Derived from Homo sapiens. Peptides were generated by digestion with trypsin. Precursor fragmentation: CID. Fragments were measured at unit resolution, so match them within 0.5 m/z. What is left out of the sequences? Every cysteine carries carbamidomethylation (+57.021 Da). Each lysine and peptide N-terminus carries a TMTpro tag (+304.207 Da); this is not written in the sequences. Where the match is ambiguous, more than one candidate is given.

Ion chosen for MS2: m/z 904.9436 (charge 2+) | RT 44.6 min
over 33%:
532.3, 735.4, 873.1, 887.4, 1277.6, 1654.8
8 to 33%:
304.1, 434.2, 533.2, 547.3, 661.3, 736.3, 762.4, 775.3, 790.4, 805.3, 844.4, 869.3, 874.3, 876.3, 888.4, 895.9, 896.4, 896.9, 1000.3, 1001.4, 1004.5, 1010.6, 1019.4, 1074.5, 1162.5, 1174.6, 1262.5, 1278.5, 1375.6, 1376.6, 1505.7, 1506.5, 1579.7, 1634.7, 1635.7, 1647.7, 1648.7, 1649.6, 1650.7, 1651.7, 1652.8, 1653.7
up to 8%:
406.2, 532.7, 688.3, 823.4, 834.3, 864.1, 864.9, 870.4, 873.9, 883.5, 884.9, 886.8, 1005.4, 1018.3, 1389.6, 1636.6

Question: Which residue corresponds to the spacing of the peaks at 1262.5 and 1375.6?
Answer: The match is leucine or isoleucine (L/I): gap 113.1, residue mass 113.1.

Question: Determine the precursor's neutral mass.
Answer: Neutral mass = 2 × (m/z − 1.00728) = 1807.873 Da.

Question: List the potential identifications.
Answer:
  ELNEDVSADVEER (99%)

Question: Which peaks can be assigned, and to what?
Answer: y2 at 304.1, a1 at 406.2, b1 at 434.2, y4 at 532.3, b2 at 547.3, b3 at 661.3, y12++ at 688.3, a4 at 762.4, b4 at 790.4, y7 at 805.3, b5-H2O at 887.4, p-H2O++ at 895.9, b6 at 1004.5, b6 iso1 at 1005.4, y9 at 1019.4, b7-NH3 at 1074.5, b8 at 1162.5, y11 at 1262.5, b9 at 1277.6, b9 iso1 at 1278.5, y12 at 1375.6, b11 at 1505.7, b11 iso1 at 1506.5, b12 at 1634.7, b12 iso1 at 1635.7

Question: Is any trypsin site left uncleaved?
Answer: No site was missed.

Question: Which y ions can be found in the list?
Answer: y2, y4, y7, y9, y11 and y12.

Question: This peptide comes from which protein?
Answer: Gem-associated protein 5 (GEMIN5, Q8TEQ6), residues 878 to 890.

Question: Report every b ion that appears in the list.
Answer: b1, b2, b3, b4, b6, b8, b9, b11 and b12.